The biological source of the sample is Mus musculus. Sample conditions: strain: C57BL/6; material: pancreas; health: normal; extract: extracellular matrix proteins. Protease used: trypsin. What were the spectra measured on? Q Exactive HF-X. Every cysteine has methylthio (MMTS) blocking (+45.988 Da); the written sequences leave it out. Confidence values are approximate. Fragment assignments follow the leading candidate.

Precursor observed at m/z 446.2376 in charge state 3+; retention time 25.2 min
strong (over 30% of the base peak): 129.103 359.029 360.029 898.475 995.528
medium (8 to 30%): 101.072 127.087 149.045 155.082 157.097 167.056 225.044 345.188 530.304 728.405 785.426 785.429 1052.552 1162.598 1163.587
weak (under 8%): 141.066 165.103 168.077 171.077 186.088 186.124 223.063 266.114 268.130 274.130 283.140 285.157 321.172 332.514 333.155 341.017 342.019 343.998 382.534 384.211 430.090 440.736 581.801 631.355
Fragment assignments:
imm. Q	101.072
int. GP-CO	127.087
a2	129.103
int. GP	155.082
b2	157.097
int. P[+15.9949]G	171.077
int. QG	186.088
int. GK	186.124
b3-NH3	268.130
int. QGP	283.140
b3	285.157
y3	345.188
y8-H2O^2+	384.211
y9-H2O^2+	440.736
y5	530.304
b13^2+	581.801
y6	631.355
y7	728.405
y8	785.426
y9	898.475
y10	995.528
y11	1052.552
b13	1162.598
y12-NH3	1163.587
Ranking:
- GVQGPP[+15.9949]GPTGKP[+15.9949]GR 75%
Measured neutral mass: 1335.691 Da